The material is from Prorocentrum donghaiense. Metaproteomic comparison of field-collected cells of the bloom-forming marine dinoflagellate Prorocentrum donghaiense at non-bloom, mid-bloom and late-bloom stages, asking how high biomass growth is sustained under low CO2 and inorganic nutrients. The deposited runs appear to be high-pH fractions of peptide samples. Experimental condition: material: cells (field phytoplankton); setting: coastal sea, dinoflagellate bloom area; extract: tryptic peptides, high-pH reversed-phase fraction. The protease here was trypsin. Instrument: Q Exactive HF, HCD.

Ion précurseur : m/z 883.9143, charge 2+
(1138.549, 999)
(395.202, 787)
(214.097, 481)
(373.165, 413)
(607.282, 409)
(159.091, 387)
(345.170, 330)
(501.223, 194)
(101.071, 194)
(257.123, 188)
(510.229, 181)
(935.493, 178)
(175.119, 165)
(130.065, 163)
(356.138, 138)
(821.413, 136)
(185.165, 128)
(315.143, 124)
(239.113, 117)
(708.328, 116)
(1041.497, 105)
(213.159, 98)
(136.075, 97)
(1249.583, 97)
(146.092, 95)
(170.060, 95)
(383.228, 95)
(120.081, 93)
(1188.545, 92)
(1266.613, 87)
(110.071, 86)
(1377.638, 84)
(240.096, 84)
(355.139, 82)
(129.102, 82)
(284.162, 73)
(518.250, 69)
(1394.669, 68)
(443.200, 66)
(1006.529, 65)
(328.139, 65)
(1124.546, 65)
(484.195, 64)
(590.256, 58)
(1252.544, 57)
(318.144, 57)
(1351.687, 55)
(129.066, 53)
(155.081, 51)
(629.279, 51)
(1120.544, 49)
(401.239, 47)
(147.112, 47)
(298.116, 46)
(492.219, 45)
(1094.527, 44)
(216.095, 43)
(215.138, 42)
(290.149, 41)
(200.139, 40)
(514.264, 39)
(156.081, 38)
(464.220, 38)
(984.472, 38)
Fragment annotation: 175.119 = y1 | 395.202 = y3 | 510.229 = y4 | 607.282 = y5 | 708.328 = y6 | 821.413 = y7 | 984.472 = y8 | 1041.497 = y9 | 1138.549 = y10 | 1266.613 = y11 | 1394.669 = y12 | 373.165 = b2 | 501.223 = b3 | 629.279 = b4 | 492.219 = y4-H2O | 590.256 = y5-NH3 | 1120.544 = y10-H2O | 1249.583 = y11-NH3 | 1377.638 = y12-NH3 | 484.195 = b3-NH3 | 345.170 = a2 | 155.081 = int. PG | 215.138 = int. LT | 257.123 = int. QQ | 315.143 = int. WQ | 318.144 = int. PGY | 443.200 = int. WQQ | 101.071 = immonium Q | 136.075 = immonium Y | 159.091 = immonium W
Candidate: WWQQPGYLTPN[Deamidated]GYR
Estimated confidence: 0.99
Modified residues: deamidation on N11; Molecular formula: C84H111N21O22; Monoisotopic mass: 1765.8213 Da; Precursor mass error: -4.1 ppm; Share of listed intensity explained: 65%; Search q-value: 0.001; Neutral mass: 1765.814 Da; Stretches of unproven order: G12-Y13